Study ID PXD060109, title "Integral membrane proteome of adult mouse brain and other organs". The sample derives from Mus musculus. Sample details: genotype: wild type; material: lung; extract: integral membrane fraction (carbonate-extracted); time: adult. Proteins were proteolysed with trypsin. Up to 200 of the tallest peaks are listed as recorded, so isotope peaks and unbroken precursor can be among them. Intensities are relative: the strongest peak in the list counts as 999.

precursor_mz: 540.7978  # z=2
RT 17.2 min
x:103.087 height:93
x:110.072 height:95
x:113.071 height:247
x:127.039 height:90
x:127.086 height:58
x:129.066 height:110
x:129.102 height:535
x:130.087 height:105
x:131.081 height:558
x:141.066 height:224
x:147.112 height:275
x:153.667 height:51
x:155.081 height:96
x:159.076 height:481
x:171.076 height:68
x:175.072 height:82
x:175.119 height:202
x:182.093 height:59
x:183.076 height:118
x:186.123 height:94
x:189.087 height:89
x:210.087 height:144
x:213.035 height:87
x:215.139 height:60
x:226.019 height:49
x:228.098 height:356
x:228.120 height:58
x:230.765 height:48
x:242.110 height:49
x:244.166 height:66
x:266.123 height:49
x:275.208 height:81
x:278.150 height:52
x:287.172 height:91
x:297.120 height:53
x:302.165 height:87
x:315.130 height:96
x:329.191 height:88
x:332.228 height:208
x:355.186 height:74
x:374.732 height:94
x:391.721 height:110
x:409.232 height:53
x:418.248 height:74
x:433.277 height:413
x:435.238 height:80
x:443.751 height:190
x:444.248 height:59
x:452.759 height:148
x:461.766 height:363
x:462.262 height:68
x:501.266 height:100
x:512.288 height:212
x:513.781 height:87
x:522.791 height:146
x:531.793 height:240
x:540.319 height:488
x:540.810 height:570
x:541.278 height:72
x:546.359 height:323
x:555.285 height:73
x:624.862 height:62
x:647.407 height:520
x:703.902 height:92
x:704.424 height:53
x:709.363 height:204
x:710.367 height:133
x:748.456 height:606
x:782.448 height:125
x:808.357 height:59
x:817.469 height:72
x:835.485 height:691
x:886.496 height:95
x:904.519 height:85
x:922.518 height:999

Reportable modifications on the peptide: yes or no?
Nope.

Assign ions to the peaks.
y1+ at 147.112 | y2+ at 275.208 | y3+ at 332.228 | y4+ at 433.277 | y5+ at 546.359 | y6+ at 647.407 | y7+ at 748.456 | y7++ at 374.732 | y8+ at 835.485 | y8++ at 418.248 | y9+ at 922.518 | y9++ at 461.766 | y10++ at 512.288 | b2+ at 159.076 | y1-H2O+ at 129.102 | y1-NH3+ at 130.087 | y8-H2O+ at 817.469 | y9-H2O++ at 452.759 | b2-H2O+ at 141.066 | b3-H2O+ at 228.098 | b4-H2O+ at 315.130 | a2+ at 131.081 | precursor-H2O++ at 531.793 | internal TS-H2O at 171.076 | internal SS at 175.072 | internal GK at 186.123 | internal TS at 189.087 | internal TI at 215.139 | internal TGK at 287.172

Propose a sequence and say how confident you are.
- GTSSTTITGKK (confidence 99%)

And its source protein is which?
Plasminogen (Plg, P20918), residues 387 to 397.